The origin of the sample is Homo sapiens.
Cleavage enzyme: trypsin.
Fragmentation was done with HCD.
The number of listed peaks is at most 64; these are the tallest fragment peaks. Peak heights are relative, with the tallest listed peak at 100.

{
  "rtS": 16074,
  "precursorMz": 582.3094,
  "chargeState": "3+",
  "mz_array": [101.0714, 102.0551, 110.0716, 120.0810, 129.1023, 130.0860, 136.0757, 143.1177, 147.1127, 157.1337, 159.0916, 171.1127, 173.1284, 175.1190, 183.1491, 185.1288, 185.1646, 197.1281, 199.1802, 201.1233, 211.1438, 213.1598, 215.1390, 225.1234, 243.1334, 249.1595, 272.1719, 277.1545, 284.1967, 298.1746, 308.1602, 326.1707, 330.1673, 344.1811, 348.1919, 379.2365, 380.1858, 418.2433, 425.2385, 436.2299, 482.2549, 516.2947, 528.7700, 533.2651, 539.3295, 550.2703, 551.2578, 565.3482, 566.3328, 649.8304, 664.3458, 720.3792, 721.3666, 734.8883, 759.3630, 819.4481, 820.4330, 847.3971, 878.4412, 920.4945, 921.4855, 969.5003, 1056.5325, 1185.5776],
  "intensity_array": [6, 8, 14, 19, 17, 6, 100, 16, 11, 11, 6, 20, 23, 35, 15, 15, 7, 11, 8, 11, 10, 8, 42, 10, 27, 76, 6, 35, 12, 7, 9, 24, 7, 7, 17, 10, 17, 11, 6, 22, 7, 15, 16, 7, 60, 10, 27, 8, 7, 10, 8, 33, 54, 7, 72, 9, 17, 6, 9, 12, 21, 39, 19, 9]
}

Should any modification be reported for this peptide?
No reportable modification.

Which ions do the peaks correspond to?
175.12: y1
418.24: y3
533.27: y4
759.36: y6
380.19: y6²⁺
969.50: y8
1056.53: y9
528.77: y9²⁺
1185.58: y10
649.83: y11²⁺
734.89: y13²⁺
277.15: b2
348.19: b3
249.16: a2
284.20: int. LAV
298.17: int. SPI
330.17: int. LES
102.06: E immonium
136.08: Y immonium

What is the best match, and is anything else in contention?
YLAVLESPIPEDKDR (near certain)

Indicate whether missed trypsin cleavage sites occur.
1 altogether: after K13.

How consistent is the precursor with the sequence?
theoretical_mz=582.3087; error=+1.2 ppm.

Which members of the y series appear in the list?
y1, y3, y4, y6, y8, y9, y10, y11 and y13.

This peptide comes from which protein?
EF-hand domain-containing protein 1 (EFHC1, Q5JVL4), residues 422 to 436.